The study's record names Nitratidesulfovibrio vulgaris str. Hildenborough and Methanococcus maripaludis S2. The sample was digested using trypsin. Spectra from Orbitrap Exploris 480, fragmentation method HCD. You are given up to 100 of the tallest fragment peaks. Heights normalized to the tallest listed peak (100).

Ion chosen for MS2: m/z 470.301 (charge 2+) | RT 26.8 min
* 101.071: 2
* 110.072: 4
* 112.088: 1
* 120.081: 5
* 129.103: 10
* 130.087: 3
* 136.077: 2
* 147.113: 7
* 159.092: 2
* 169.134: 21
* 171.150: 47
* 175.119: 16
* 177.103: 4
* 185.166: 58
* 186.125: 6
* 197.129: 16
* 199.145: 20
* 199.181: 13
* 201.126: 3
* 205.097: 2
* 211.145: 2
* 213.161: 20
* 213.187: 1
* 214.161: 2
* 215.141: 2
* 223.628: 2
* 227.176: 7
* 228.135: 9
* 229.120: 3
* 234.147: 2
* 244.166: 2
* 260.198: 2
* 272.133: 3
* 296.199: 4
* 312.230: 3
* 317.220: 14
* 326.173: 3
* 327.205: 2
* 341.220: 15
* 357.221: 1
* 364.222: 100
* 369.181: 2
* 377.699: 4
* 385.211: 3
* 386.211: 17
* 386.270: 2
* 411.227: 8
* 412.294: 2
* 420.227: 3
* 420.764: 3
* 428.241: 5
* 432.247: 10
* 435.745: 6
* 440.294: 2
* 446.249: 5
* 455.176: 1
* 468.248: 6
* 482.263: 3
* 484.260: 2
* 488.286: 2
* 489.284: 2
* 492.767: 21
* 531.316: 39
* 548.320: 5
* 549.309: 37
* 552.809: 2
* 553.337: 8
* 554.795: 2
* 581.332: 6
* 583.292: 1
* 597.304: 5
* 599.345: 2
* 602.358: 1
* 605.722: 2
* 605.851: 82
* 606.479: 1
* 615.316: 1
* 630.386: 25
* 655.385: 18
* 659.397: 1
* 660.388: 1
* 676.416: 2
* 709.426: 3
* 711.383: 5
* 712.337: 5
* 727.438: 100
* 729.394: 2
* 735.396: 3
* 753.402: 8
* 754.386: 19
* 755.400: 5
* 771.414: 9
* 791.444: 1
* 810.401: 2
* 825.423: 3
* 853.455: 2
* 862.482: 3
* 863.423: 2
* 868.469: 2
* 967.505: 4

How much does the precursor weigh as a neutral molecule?
A neutral mass of 938.587 Da follows from (m/z − 1.00728) × 2.

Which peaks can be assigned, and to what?
147.113 is y1, 260.198 is y2, 317.220 is y3, 432.247 is y4, 531.316 is y5, 630.386 is y6, 727.438 is y7, 364.222 is y7²⁺, 420.764 is y8²⁺, 213.161 is b2, 129.103 is y1-H2O, 130.087 is y1-NH3, 709.426 is y7-H2O, 185.166 is a2, 296.199 is int PVV, 385.211 is int VDGL, 411.227 is int PVVD, 468.248 is int PVVDG, 581.332 is int PVVDGL

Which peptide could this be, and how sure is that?
VLPVVDGLK 0.99

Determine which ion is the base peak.
m/z 364.222 corresponds to y7²⁺, i.e. the last 7 residues (PVVDGLK), charge 2+.

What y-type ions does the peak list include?
y1, y2, y3, y4, y5, y6, y7 and y8.

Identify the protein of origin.
Dihydropteroate synthase (folP, Q72CK4, Nitratidesulfovibrio vulgaris), residues 83 to 91.